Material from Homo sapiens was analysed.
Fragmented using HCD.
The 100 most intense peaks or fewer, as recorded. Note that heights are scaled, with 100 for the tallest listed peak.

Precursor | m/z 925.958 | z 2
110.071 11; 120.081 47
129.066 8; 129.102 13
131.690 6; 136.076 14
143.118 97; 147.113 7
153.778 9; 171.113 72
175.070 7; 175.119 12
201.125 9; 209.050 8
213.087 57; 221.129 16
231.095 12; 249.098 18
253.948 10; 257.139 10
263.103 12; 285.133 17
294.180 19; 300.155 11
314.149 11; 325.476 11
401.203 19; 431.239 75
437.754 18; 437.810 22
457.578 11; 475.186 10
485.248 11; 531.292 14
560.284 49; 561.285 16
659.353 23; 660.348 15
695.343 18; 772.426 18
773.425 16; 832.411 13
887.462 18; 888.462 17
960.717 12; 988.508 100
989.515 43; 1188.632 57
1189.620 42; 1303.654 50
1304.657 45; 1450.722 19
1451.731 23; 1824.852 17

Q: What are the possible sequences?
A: GLETFDSLTDLVEHFK, 99%

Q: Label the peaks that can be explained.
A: immonium H = 110.071, immonium F = 120.081, y1-H2O = 129.102, a2 = 143.118, y1 = 147.113, b2 = 171.113, SL internal = 201.125, ET-H2O internal = 213.087, ET internal = 231.095, HF-CO internal = 257.139, FD internal = 263.103, HF internal = 285.133, y2 = 294.180, b3 = 300.155, b4 = 401.203, y3 = 431.239, y4 = 560.284, y4 13C = 561.285, y5 = 659.353, y6 = 772.426, y6 13C = 773.425, y7 = 887.462, y7 13C = 888.462, y8 = 988.508, y8 13C = 989.515, y10 = 1188.632, y11 = 1303.654, y11 13C = 1304.657, y12 = 1450.722, y12 13C = 1451.731

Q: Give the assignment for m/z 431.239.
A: Identity of m/z 431.239: y3 - the last 3 residues (HFK), charge 1+.

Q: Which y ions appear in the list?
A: y1, y2, y3, y4, y5, y6, y7, y8, y10, y11 and y12.